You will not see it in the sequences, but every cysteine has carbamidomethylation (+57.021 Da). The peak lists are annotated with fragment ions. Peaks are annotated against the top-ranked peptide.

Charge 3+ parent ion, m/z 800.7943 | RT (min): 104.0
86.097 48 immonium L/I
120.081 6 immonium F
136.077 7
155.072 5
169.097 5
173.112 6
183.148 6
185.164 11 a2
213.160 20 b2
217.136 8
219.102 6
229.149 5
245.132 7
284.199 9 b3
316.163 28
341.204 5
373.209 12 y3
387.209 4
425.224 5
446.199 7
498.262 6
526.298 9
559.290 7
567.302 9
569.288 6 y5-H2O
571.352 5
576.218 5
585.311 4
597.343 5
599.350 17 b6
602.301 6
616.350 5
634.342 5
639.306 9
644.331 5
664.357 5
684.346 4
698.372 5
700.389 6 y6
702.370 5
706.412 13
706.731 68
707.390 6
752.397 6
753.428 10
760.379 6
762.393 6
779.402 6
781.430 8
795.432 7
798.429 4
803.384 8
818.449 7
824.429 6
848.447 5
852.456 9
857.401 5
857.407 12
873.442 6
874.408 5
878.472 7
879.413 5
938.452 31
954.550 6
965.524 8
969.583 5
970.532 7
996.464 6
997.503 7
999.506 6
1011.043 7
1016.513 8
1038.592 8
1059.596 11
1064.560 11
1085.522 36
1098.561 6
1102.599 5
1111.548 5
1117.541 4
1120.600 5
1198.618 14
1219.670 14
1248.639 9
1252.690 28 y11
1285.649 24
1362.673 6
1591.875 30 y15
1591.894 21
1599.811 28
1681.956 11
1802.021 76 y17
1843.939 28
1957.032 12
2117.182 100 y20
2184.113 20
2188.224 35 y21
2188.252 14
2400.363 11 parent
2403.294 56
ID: VLAPFAPIPGGKPWGVLLDVPEK
Reliability: 90%
Monoisotopic mass: 2399.3617 Da
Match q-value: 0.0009
Protein: PctC_5 protein (pctC_5, A0A0D0T2C6)
Organism: Pseudomonas fluorescens
Neutral mass: 2399.361 Da
Stretches of unproven order: V1-L2, P4-A6, P7-I8, P9-K12, P13-L17, L18-V20, P21-K23

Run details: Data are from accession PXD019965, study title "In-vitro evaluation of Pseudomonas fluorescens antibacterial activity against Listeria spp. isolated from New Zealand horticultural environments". The origin of the sample is Pseudomonas fluorescens. Proteolytic enzyme: trypsin. Instrument of acquisition: TripleTOF 6600.